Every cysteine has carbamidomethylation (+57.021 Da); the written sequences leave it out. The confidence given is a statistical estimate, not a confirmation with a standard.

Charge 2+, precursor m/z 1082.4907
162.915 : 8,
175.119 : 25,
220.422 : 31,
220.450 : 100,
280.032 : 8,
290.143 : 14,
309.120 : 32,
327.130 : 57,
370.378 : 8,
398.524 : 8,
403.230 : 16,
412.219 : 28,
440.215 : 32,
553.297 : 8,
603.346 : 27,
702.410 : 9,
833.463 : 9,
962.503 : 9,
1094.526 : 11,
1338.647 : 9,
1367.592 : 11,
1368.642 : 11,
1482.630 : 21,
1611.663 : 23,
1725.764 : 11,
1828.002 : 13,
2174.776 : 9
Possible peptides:
1. [-17.0265]-QSQILEDCNMEMVSLLDR: secure, 99%
Modified residues: cyclisation to pyroglutamate on the N-terminus
Monoisotopic mass: 2162.9646 Da
Mass error: +1.0 ppm
Matched intensity: 59%
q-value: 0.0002
Organism: Toxoplasma gondii
Neutral mass: 2162.967 Da
Marked peaks: 327.130 = b3; 309.120 = b3-H2O; 440.215 = b4; 412.219 = a4; 603.346 = y5; 175.119 = y1; 1611.663 = y13; 1482.630 = y12; 403.230 = y3; 290.143 = y2; 1367.592 = y11; 702.410 = y6; 833.463 = y7; 962.503 = y8; 553.297 = b5

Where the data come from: The sample originates from Toxoplasma gondii RH. The sample: strain: RH TIR1; material: tachyzoites grown in human foreskin fibroblasts; genotype: parental (RHTIR1); treatment: no auxin (IAA); time: 48 h post-infection; extract: anti-HA immunoprecipitate. The peptides come from proteins digested with trypsin. MS/MS on Q Exactive HF, fragmentation by HCD.